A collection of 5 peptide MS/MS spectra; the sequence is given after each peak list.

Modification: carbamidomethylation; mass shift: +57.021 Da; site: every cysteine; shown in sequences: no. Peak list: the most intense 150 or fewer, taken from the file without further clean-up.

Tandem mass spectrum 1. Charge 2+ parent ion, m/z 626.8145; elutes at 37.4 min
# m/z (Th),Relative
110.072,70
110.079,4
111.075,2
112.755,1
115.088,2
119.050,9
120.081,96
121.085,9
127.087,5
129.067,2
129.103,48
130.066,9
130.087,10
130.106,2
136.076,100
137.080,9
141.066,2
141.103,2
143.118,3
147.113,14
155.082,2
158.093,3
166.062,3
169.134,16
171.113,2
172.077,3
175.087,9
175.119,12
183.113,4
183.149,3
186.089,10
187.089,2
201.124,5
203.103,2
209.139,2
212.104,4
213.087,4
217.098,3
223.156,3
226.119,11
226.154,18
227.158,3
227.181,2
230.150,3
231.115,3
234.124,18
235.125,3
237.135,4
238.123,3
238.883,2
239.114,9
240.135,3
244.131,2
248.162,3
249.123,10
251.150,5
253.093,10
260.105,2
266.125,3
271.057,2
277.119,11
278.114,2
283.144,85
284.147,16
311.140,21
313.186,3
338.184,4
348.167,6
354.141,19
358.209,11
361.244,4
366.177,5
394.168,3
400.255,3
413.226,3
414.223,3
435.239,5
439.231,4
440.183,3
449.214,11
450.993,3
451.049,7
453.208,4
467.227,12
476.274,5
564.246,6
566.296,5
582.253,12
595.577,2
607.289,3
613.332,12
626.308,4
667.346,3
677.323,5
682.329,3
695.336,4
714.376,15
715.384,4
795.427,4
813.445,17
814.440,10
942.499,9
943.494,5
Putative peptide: YFEVTHDITK
Est. probability: 0.99
Residues whose order the peaks leave open: Y1-F2
Fragment annotation:
136.076	imm Y
120.081	imm F
283.144	a2
110.072	imm H
129.103	y1-H2O
311.140	b2
354.141	int(THD)
813.445	y7
284.147	a2+i
714.376	y6
147.113	y1
613.332	y5
467.227	int(EVTH)
277.119	int(FE)
249.123	int(FE-CO)
253.093	int(HD)
130.087	y1-NH3
942.499	y8
239.114	int(TH)
121.085	imm F+i
137.080	imm Y+i
201.124	int(VT)
476.274	y4
943.494	y8+i
366.177	int(HDI)
453.208	int(VTHD)
715.384	y6+i
338.184	int(VTH)
361.244	y3
795.427	y7-H2O
183.113	int(VT-H2O)
230.150	y2-H2O
248.162	y2
440.183	b3
111.075	imm H+i
130.106	y1-H2O+i

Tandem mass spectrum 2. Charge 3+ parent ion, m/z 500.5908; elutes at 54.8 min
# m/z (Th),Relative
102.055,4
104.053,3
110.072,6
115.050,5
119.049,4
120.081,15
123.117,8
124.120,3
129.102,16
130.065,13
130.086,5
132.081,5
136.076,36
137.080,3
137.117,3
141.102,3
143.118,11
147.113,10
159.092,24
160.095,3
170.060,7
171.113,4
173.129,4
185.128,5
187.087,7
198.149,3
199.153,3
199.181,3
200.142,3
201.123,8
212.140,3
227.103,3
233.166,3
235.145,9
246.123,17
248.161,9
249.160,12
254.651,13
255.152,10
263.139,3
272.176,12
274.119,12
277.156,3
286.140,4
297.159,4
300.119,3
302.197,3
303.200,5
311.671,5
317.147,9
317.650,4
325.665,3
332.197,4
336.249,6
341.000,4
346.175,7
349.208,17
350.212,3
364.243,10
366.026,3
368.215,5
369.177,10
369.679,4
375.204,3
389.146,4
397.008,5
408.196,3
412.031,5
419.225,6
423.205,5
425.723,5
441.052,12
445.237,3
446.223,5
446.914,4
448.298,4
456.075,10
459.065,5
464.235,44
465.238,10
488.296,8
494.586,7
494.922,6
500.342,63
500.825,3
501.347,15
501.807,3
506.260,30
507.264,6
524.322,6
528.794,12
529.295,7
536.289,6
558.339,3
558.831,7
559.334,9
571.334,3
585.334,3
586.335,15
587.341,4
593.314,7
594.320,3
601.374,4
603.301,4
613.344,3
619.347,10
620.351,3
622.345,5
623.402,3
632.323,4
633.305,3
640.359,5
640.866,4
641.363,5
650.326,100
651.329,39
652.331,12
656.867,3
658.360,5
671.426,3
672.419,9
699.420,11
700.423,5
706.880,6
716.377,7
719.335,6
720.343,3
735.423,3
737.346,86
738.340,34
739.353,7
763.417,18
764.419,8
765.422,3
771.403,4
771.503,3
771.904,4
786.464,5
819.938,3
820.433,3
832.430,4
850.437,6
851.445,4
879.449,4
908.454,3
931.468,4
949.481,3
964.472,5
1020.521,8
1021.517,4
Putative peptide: KM[Oxidation]FIGGLSWDTTK
Est. probability: 0.99
Residues whose order the peaks leave open: K1-F3
Fragment annotation:
650.326	b6
737.346	y6
464.235	y4
651.329	b6+i
159.092	imm W
763.417	b7
349.208	y3
246.123	int(SW-CO)
129.102	y1-H2O
120.081	imm F
586.335	b6-CH4SO
274.119	int(SW)
652.331	b6+2i
143.118	int(IG-CO)
699.420	b7-CH4SO
147.113	y1
369.177	y6^2
465.238	y4+i
317.147	y5-NH3^2
248.161	y2
764.419	b7+i
201.123	int(LS)
593.314	b5
494.586	parent-H2O^3
719.335	y6-H2O
494.922	parent-H2O^3+i
536.289	b4
700.423	b7-CH4SO+i
425.723	b8^2
115.050	int(GG)
964.472	y9
423.205	b3
130.086	y1-NH3
446.223	y4-H2O
369.679	y6^2+i
173.129	int(LS-CO)
632.323	b6-H2O
171.113	int(IG)
587.341	b6-CH4SO+i
389.146	int(SWD)
297.159	b5^2
832.430	b8-H2O
317.650	y5-NH3^2+i
633.305	b6-NH3
735.423	a7
350.212	y3+i
720.343	y6-H2O+i
375.204	int(FIGG)
104.053	imm M
212.140	b2-CH4SO
765.422	b7+2i
160.095	imm W+i
408.196	int(M[Oxidation]FI)
594.320	b5+i

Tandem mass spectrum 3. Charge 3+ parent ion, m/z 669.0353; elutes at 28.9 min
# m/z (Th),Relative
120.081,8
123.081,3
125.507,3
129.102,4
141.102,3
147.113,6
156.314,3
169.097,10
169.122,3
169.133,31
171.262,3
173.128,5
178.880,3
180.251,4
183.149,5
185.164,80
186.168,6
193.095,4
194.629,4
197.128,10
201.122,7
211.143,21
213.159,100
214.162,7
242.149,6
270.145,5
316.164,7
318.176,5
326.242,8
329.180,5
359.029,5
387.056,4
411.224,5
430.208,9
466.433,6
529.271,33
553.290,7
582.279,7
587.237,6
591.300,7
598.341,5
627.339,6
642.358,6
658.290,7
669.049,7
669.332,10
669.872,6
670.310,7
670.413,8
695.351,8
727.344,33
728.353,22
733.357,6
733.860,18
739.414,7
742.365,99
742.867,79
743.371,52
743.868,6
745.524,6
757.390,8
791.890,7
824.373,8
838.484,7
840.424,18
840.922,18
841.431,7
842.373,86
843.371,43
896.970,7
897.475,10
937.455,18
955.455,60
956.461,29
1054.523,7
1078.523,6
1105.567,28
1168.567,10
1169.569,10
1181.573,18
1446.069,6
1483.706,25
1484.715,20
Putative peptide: VILPVPAFNVIN[Deamidated]GGSHAGNK
Est. probability: 0.99
Residues whose order the peaks leave open: V1-I2, P6-F8, G13-A17, G18-N19
Fragment annotation:
213.159	b2
742.365	y15^2
842.373	y9
185.164	a2
742.867	y15^2+i
955.455	y10
743.371	y15^2+2i
843.371	y9+i
727.344	y8
529.271	int(PAFNV)
169.133	int(PV-CO)
956.461	y10+i
728.353	y8+i
211.143	int(LP)
840.424	y17^2
840.922	y17^2+i
1168.567	y12
897.475	y18^2+i
197.128	int(PV)
1169.569	y12+i
169.097	int(PA)
430.208	int(PAFN)
120.081	imm F
326.242	b3
841.431	y17^2+2i
316.164	int(PAF)
791.890	y16^2
896.970	y18^2
1054.523	y11
214.162	b2+i
743.868	y15^2+3i
642.358	int(PAFNVI)
186.168	a2+i
147.113	y1
733.357	y15-H2O^2
318.176	y3
183.149	int(LP-CO)
129.102	y1-H2O
141.102	int(PA-CO)

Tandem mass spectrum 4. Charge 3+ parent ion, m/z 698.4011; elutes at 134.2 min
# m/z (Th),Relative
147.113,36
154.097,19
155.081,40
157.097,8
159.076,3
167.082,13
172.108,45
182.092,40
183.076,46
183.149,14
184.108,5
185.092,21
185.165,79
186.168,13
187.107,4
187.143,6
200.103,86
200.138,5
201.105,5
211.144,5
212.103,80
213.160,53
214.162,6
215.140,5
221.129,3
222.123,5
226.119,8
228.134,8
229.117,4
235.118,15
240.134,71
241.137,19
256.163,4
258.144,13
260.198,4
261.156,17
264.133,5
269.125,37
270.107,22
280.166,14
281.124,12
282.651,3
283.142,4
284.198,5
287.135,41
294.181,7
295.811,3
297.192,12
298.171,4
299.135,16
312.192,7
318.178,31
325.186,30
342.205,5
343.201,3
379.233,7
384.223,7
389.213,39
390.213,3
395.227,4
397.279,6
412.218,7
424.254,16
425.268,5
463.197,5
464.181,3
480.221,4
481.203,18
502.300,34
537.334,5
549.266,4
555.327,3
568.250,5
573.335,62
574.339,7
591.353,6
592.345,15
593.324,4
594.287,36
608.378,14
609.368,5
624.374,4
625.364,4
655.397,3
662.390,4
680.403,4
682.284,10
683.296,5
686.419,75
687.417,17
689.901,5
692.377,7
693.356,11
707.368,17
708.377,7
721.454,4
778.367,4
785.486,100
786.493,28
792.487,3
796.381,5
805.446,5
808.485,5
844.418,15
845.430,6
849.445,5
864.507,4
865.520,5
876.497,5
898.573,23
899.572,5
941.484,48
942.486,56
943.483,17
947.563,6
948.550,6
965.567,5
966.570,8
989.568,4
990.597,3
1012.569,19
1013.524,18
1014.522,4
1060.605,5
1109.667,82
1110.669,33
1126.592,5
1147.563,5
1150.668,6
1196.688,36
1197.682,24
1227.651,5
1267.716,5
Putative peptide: [Carbamyl]-KELQRQASPNIVIALAGNK
Est. probability: 0.99
Residues whose order the peaks leave open: E2-A7, P9-N10
Fragment annotation:
785.486	y8
1109.667	y11
686.419	y7
573.335	y6
172.108	b1
287.135	int(QAS)
389.213	y4
269.125	int(QAS-H2O)
1196.688	y12
147.113	y1
502.300	y5
1110.669	y11+i
318.178	y3
325.186	int(PNI)
786.493	y8+i
1197.682	y12+i
898.573	y9
687.417	y7+i
261.156	y2
424.254	int(PNIV)
299.135	int(SPN)
608.378	int(PNIVIA)
281.124	int(SPN-H2O)
412.218	int(SPNI)
574.339	y6+i
397.279	int(IVIA)
899.572	y9+i
284.198	int(VIA)
625.364	y13-H2O^2
256.163	int(ALA)
283.142	b2-H2O
390.213	y4+i

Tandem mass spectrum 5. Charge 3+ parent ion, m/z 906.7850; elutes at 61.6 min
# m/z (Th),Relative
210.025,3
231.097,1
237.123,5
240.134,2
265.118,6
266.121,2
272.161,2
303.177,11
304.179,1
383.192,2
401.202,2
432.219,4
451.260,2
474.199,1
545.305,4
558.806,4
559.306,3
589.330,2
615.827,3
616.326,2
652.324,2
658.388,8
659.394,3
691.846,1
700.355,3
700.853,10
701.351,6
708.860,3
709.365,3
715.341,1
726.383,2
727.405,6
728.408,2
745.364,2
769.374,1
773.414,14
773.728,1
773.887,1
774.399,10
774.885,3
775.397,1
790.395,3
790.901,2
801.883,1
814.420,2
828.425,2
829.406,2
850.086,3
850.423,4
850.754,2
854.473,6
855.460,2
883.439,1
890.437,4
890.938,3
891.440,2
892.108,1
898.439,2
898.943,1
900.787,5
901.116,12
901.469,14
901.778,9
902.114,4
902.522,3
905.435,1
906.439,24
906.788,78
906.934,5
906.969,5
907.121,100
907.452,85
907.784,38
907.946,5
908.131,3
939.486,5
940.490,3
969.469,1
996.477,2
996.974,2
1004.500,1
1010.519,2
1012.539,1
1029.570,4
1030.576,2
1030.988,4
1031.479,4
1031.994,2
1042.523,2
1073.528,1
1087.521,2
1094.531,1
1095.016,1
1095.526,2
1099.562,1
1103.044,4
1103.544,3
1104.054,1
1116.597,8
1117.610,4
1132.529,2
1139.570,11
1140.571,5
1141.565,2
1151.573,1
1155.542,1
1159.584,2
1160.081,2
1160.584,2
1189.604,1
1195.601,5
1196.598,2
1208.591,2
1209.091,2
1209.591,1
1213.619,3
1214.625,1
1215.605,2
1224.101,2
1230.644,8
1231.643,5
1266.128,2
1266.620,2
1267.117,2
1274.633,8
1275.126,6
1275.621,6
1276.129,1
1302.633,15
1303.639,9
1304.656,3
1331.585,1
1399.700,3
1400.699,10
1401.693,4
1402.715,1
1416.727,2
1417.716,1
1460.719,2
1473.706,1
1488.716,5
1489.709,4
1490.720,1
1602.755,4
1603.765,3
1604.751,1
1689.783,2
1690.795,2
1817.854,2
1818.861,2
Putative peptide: AVTELGRPDAEYWNSQKDLLEQR
Est. probability: 0.99
Residues whose order the peaks leave open: A1-V2, G6-R7, P8-D9, Q22-R23
Fragment annotation:
907.121	parent^3+i
907.452	parent^3+2i
906.788	parent^3
907.784	parent^3+3i
1302.633	b12
773.414	y6
901.116	parent-NH3^3
303.177	y2
1139.570	b11
1303.639	b12+i
658.388	y5
1230.644	y10
1116.597	y9
1274.633	y21^2
1275.621	y21^2+2i
1275.126	y21^2+i
727.405	b7
1140.571	b11+i
900.787	parent-H2O^3
1488.716	b13
1231.643	y10+i
939.486	b9
890.437	y14^2
545.305	y4
432.219	y3
850.423	y21^3+i
1602.755	b14
558.806	y9^2
1029.570	y8
1030.988	b18^2
1489.709	b13+i
1117.610	y9+i
1103.044	y18^2
615.827	y10^2
1603.765	b14+i
700.355	y11-NH3^2
709.365	y11^2+i
1399.700	y11-NH3
1103.544	y18^2+i
790.395	y12^2
890.938	y14^2+i
1213.619	y10-NH3
559.306	y9^2+i
850.086	y21^3
940.490	b9+i
659.394	y5+i
708.860	y11^2
1266.128	y21-NH3^2
1030.576	y8+i
1209.091	b21^2+i
401.202	b4
383.192	b4-H2O
1087.521	b19^2
451.260	y7^2
996.974	y16^2+i
996.477	y16^2
1817.854	b16
850.754	y21^3+2i
1416.727	y11
1159.584	y19^2
616.326	y10^2+i
790.901	y12^2+i
1141.565	b11+2i
1818.861	b16+i
272.161	b3
1689.783	b15
1208.591	b21^2
1266.620	y21-NH3^2+i
1690.795	b15+i
1267.117	y21-NH3^2+2i
1224.101	y20^2
891.440	y14^2+2i
1160.584	y19^2+2i
1160.081	y19^2+i
1460.719	a13
728.408	b7+i
1010.519	b10
1099.562	y9-NH3
304.179	y2+i
1094.531	y18-NH3^2
231.097	int(TE)
1104.054	y18^2+2i
1490.720	b13+2i
1276.129	y21^2+3i
1209.591	b21^2+2i
801.883	b14^2
1214.625	y10-NH3+i
1012.539	y8-NH3

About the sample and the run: Sample species: Homo sapiens. Fragmentation = HCD.